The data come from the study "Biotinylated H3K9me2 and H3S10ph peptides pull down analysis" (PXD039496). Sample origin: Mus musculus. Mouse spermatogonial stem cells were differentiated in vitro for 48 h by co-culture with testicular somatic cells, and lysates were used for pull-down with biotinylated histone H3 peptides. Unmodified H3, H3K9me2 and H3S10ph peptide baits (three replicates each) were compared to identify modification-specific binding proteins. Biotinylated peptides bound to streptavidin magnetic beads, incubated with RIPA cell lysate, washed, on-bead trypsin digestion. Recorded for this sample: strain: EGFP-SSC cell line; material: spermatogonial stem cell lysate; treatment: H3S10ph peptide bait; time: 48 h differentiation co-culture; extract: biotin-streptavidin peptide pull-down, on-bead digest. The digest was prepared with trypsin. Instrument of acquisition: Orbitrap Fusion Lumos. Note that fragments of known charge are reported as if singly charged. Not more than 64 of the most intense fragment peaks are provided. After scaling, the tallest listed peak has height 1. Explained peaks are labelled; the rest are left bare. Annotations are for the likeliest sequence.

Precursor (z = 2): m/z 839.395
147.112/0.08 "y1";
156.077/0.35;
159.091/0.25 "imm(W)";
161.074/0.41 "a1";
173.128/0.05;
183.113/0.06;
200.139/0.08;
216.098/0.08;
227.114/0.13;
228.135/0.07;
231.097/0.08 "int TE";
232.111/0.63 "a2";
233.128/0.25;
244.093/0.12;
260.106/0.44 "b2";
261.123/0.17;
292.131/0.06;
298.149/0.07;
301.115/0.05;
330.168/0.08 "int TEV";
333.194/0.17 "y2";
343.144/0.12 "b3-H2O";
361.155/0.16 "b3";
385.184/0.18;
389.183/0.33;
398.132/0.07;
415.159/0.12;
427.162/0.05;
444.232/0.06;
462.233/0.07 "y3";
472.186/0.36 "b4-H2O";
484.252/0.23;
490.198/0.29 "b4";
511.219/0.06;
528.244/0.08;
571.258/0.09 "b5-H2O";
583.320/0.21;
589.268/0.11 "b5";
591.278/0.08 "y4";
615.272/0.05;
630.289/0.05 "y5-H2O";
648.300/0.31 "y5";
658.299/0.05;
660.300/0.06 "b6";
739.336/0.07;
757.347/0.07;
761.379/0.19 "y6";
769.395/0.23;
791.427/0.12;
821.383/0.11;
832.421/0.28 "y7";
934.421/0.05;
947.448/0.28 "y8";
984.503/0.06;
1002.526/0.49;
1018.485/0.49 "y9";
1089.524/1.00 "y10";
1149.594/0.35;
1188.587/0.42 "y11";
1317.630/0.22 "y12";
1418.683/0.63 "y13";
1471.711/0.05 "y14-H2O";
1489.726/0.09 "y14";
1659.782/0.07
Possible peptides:
1) [+57.0215]-MATEVAADALGEEWK (confidence 0.75)
2) M[+57.0215]ATEVAADALGEEWK (confidence 0.15)
Too few site-determining ions to place the modification firmly.
Source protein: Small ribosomal subunit protein eS6 (Rps6, P62754) | Precursor neutral mass: 1676.775 Da